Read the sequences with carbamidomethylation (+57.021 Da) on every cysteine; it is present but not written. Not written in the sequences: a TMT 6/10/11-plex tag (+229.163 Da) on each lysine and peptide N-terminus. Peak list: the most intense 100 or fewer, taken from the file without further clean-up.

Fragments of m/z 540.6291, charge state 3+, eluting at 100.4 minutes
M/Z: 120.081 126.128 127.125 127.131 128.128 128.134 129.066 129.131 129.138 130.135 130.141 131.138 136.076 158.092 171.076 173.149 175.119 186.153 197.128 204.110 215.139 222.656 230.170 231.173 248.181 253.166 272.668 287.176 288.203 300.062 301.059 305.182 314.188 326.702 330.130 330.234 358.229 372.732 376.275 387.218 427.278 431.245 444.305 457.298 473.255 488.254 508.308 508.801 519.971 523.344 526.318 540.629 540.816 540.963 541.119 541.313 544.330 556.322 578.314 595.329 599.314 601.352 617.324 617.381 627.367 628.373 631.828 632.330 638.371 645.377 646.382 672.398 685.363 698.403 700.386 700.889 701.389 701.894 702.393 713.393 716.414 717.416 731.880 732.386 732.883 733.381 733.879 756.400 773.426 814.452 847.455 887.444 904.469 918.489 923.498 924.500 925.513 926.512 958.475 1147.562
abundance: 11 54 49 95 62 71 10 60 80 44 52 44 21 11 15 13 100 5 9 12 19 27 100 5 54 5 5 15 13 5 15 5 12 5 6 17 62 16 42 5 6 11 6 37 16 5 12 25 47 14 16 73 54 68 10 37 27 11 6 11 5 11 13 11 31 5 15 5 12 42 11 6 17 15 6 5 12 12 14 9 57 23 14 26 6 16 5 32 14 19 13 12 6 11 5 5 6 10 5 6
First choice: QVSTAMAEEIRR
Reliability: 99%
Precursor mass error: -0.6 ppm | Bonds covered: 10 of 11 | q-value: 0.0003 | From protein: Mitofusin-2 (MFN2, O95140) | Protein positions: 429-440 | Order not fixed by the main ion series: I10-R11
Peak assignments:
126.13 tag reporter
127.13 tag reporter
127.13 tag reporter
128.13 tag reporter
128.13 tag reporter
129.13 tag reporter
129.14 tag reporter
130.14 tag reporter
130.14 tag reporter
131.14 tag reporter
158.09 y1-NH3
175.12 y1
222.66 y3^2
230.17 intact tag
231.17 intact tag+i
287.18 y4^2
330.13 internal AEE
330.23 a1
358.23 b1
387.22 y6^2
427.28 y3-NH3
444.31 y3
457.30 b2
488.25 y8^2
526.32 b3-H2O
540.63 parent^3
540.96 parent^3+i
544.33 b3
556.32 y4-NH3
617.38 a4
627.37 b4-H2O
628.37 b4-H2O+i
631.83 y11^2
632.33 y11^2+i
645.38 b4
646.38 b4+i
685.36 y5-NH3
698.40 b5-H2O
702.39 y5
716.41 b5
717.42 b5+i
756.40 y6-NH3
773.43 y6
847.46 b6
887.44 y7-NH3
904.47 y7
918.49 b7
958.48 y8-NH3

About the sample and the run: Species: Homo sapiens. Cryo-pulverized tissue lysed in 8 M urea, reduced, alkylated, LysC/trypsin digested, TMT 10-plex labelled, high-pH reversed-phase fractionated (24 fractions), nanoLC C18 50 cm, 180 min gradient, Q Exactive DDA HCD. The sample: material: lung tissue; clinical group: never-smoker lung adenocarcinoma without EGFR or ALK alteration; extract: tryptic peptides, high-pH reversed-phase fraction, global proteome; fraction: 5. Enzyme: trypsin. Tandem mass spectra were obtained on Q Exactive by means of HCD fragmentation.